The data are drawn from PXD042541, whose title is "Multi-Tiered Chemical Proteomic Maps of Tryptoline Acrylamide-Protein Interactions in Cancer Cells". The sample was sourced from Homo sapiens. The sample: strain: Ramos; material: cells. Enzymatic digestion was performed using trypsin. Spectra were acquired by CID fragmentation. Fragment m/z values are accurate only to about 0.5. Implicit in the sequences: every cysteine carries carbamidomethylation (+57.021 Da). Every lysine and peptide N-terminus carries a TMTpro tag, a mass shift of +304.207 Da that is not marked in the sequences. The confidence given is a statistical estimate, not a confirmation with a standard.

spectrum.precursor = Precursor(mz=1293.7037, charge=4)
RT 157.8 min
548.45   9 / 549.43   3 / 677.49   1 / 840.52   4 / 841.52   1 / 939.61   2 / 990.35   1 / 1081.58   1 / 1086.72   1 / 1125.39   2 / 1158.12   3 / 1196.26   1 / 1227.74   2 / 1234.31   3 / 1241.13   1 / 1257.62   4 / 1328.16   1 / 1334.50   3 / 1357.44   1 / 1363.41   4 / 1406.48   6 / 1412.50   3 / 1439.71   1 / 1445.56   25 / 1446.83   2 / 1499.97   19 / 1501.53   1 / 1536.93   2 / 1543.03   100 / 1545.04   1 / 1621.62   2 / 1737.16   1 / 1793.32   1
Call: LKTEPEEVSIEDSAQSDLKEVMVLNATESFVYEPK (fairly high, 90%)
Modifications: only the fixed ones | Chemical formula: C205[13C]28H376N44[15N]8O75S | Calculated monoisotopic mass: 5170.7629 Da | Mass error: +4.4 ppm | Bonds covered: 3 of 34 | Residues whose order the peaks leave open: L1-D17, L18-V31, Y32-E33, P34-K35
Fragment matches: 548.45 [y2] | 549.43 [y2+i] | 840.52 [y4] | 841.52 [y4+i] | 1234.31 [b17^2] | 1445.56 [y20-18^2]